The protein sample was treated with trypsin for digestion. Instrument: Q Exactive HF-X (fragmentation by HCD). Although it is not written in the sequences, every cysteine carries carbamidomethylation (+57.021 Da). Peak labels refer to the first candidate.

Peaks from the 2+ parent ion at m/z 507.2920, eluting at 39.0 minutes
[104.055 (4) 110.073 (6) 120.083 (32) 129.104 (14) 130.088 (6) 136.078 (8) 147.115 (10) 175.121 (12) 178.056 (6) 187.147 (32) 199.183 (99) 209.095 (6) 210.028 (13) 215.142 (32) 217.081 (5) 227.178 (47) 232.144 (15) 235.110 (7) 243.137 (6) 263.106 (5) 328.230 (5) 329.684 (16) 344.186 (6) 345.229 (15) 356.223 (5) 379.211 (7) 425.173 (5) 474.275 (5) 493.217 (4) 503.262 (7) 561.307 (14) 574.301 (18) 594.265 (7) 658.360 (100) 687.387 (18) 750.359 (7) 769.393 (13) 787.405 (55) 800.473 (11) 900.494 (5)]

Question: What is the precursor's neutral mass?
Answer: Taking the proton mass 1.00728 off the m/z and then multiplying by 2 gives 1012.569 Da.

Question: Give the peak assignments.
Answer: 175.121 y1; 232.144 y2; 345.229 y3; 474.275 y4; 561.307 y5; 658.360 y6; 329.684 y6++; 787.405 y7; 900.494 y8; 227.178 b2; 356.223 b3; 769.393 y7-H2O; 199.183 a2; 328.230 a3; 215.142 internal-IE-CO; 243.137 internal-IE

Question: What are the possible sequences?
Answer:
  LIEPSEIGR (0.99)

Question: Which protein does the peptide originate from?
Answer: SDR family oxidoreductase (MX635_10695, A0AAW8RFH8, Carnobacterium divergens), residues 227 to 235 (other genes whose proteins hold it: 1).